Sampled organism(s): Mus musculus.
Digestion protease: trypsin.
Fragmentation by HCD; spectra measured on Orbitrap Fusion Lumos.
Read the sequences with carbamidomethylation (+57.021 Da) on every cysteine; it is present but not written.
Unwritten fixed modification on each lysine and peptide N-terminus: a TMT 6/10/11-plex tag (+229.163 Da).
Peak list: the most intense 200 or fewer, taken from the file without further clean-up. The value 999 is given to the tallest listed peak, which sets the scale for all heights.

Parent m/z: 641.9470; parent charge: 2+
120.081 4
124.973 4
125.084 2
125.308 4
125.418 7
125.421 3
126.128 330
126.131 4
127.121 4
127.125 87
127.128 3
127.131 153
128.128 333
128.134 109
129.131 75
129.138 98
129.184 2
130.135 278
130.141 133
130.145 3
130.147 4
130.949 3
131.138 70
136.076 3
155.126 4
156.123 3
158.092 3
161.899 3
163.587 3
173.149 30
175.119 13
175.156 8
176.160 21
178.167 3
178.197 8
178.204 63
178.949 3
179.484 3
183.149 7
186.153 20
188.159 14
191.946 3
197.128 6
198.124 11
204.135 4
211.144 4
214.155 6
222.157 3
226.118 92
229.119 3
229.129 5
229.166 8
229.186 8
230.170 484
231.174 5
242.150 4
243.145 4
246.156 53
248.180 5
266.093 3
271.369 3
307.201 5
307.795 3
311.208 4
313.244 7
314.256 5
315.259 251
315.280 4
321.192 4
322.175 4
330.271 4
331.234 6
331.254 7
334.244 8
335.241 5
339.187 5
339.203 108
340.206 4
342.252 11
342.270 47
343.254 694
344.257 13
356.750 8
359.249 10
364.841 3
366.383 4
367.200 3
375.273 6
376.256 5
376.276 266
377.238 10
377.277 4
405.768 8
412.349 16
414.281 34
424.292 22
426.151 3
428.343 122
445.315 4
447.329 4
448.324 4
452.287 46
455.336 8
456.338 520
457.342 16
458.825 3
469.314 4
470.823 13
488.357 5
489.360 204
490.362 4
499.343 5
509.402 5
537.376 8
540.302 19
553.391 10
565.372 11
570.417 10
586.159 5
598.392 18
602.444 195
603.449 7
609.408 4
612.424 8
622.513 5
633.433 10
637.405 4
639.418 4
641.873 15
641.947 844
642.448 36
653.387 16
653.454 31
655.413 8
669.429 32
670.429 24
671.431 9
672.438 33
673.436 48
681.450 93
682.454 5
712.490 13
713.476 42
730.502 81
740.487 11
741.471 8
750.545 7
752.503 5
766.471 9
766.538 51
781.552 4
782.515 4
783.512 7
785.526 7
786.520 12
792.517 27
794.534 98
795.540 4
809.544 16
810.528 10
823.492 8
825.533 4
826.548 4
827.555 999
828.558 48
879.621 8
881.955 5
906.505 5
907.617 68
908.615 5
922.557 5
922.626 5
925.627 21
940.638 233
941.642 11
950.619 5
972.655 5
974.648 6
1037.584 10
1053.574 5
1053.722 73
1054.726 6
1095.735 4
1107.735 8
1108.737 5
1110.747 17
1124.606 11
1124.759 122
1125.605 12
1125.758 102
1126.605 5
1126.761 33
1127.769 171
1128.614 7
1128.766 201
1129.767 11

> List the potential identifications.
LLPQLLK
ID confidence: strong, 85%
Other contenders: ILPQLLK, very weak, 10%
The sequence fits with Ile and with Leu.

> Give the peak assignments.
mz,ion
376.276,y1
489.360,y2
602.444,y3
730.502,y4
827.555,y5
414.281,y5²⁺
940.638,y6
470.823,y6²⁺
343.254,b1
456.338,b2
553.391,b3
681.450,b4
794.534,b5
907.617,b6
359.249,y1-NH3
712.490,y4-H2O
713.476,y4-NH3
810.528,y5-NH3
405.768,y5-NH3²⁺
315.259,a1
428.343,a2
653.454,a4
766.538,a5
879.621,a6
633.433,p-NH3²⁺
641.947,p²⁺
183.149,int. LP-CO
198.124,int. PQ-CO
211.144,int. LP
214.155,int. QL-CO
226.118,int. PQ
242.150,int. QL
339.203,int. LPQ
452.287,int. LPQL
230.170,cleaved tag
126.128,reporter ion
126.131,reporter ion
127.121,reporter ion
127.125,reporter ion
127.128,reporter ion
127.131,reporter ion
128.128,reporter ion
128.134,reporter ion
129.131,reporter ion
129.138,reporter ion
130.135,reporter ion
130.141,reporter ion
130.145,reporter ion
130.147,reporter ion
131.138,reporter ion
231.174,cleaved tag+i
340.206,int. LPQ+i
344.257,b1+i
377.277,y1+i
457.342,b2+i
490.362,y2+i
603.449,y3+i
642.448,p²⁺+i
682.454,b4+i
795.540,b5+i
828.558,y5+i
908.615,b6+i
941.642,y6+i
Looks chimeric with: FYLLGVDAR (2+), giving y1 175.119, y2 246.156, b2 540.302, b3 653.387, b4 766.471, b5 823.492, y8 906.505, b6 922.557, b7 1037.584